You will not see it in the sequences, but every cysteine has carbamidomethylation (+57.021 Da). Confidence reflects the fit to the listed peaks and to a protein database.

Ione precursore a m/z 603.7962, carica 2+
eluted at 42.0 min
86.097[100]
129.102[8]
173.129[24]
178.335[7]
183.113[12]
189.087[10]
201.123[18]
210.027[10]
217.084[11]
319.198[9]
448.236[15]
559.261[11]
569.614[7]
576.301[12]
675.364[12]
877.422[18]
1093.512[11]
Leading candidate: ISESDVQEATK
Est. probability: 99%
Modifications: none; Chemical formula: C49H83N13O22; Calculated mass: 1205.5776 Da; Error: +0.2 ppm; Explained intensity: 92%; Neutral mass: 1205.578 Da
What each peak is: 86.097 (imm L/I), 129.102 (y1-H2O), 173.129 (a2), 183.113 (b2-H2O), 189.087 (internal-SE-CO), 201.123 (b2), 217.084 (internal-SE), 319.198 (y3), 448.236 (y4), 559.261 (y5-NH3), 576.301 (y5), 675.364 (y6), 877.422 (y8), 1093.512 (y10)

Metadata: The study's record names Streptococcus pneumoniae TIGR4 and Streptococcus pneumoniae D39. enzyme=trypsin. Tandem mass spectra were obtained on Q Exactive HF.